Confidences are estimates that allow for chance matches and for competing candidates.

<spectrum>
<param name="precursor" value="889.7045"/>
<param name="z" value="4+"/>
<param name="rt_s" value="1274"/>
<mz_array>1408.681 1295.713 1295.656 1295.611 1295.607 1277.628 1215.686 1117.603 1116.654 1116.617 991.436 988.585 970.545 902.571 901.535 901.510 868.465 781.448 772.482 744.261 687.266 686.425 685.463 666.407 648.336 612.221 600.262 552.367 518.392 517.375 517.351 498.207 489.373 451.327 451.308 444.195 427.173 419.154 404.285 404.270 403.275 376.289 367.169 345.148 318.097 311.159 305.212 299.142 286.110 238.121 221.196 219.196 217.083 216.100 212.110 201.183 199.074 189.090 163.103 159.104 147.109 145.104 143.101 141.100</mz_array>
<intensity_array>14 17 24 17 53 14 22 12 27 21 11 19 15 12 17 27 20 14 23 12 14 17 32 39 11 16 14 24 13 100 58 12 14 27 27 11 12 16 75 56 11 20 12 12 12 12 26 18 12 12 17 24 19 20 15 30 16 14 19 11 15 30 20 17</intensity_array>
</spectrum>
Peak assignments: 451.327 y1 +K(itraq8), 552.367 y2 +T, 666.407 y3 +N, 781.448 y4 +D, 868.465 y5 +S, 1295.656 y9, 404.285 b1 +(itraq8)-V, 685.463 b4 +LPA, 772.482 b5 +S, 901.535 b6 +E, 1116.617 b8 +SQ, 1215.686 b9 +V, 1277.628 y9-18, 970.545 b7-18, 376.289 a1, 489.373 a2, 318.097 int(SDD), 600.262 int(PASESQ), 305.212 cleaved tag
Rank 1: (itraq8)-VLPASESQVTSDDANTEVLPNSESDNTK(itraq8) (good)
Modifications: an iTRAQ 8-plex tag on the N-terminus and an iTRAQ 8-plex tag on K28
Molecular formula: C134[13C]14H243N39[15N]2O59
Precursor mass error: +5.7 ppm
Bond coverage: 12 of 27
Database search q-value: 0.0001
Protein: BED-type domain-containing protein (Ahy_A01g001245, A0A445EMG9)

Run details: Taxon: Arachis hypogaea. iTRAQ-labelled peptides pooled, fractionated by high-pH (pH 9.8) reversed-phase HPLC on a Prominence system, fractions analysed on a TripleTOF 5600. Conditions of this sample: run type: fraction series; material: shell; extract: high-pH reversed-phase peptide fraction; itraq channels: mixed treatment conditions. The enzyme used for digestion was trypsin. Instrument: TripleTOF 5600.